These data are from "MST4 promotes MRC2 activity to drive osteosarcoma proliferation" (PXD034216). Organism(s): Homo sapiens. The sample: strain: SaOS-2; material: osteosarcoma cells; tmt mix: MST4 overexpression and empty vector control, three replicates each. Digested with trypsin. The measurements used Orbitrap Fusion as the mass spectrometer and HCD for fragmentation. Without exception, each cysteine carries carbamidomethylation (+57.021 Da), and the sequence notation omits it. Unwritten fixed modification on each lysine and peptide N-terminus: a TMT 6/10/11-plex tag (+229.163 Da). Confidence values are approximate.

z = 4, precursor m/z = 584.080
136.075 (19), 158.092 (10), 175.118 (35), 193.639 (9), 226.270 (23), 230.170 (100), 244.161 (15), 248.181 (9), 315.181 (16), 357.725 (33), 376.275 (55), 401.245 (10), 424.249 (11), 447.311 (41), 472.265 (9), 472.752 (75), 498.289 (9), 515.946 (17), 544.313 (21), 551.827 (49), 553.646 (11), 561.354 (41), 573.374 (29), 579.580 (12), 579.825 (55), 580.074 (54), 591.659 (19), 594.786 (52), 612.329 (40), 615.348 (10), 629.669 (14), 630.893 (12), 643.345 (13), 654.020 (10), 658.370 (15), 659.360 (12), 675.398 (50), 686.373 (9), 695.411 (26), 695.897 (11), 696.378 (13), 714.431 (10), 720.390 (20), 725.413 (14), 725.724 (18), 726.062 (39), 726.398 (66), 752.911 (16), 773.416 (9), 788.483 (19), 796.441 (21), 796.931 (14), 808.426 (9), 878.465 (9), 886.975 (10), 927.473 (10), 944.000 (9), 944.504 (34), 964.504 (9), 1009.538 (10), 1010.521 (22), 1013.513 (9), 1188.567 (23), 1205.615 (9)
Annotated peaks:
- y1, 376.275
- y2, 447.311
- y3, 561.354
- y4, 675.398
- y5, 788.483
- y6++, 573.374
- y7++, 630.893
- y8++, 695.411
- y9++, 752.911
- y10++, 796.441
- b1++, 193.639
- b3++, 315.181
- b6, 944.504
- b6++, 472.752
- b8, 1188.567
- b8++, 594.786
- b9++, 773.416
- b9+++, 515.946
- b10+++, 553.646
- b11++, 886.975
- b11+++, 591.659
- b12++, 944.000
- b12+++, 629.669
- y4-NH3, 658.370
- b2-NH3, 498.289
- b3-NH3, 612.329
- b4-NH3, 725.413
- b6-NH3, 927.473
- b11-NH3++, 878.465
- precursor-H2O++++, 579.580
- precursor-NH3++++, 579.825
- tag ion, 230.170
- precursor-NH3++++ M+1, 580.074
Best candidate: RENLSDEDKLNNAK
P(correct): 0.99
PTMs: only the fixed ones
Elemental formula: C90[13C]12H172N25[15N]3O33
Theoretical neutral mass: 2332.2955 Da
Intensity explained: 62%
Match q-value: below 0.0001
From protein: Plastin-1 (PLS1, Q14651)
Taxon: Homo sapiens
Neutral mass: 2332.291 Da
Order not fixed by the main ion series: E2-N3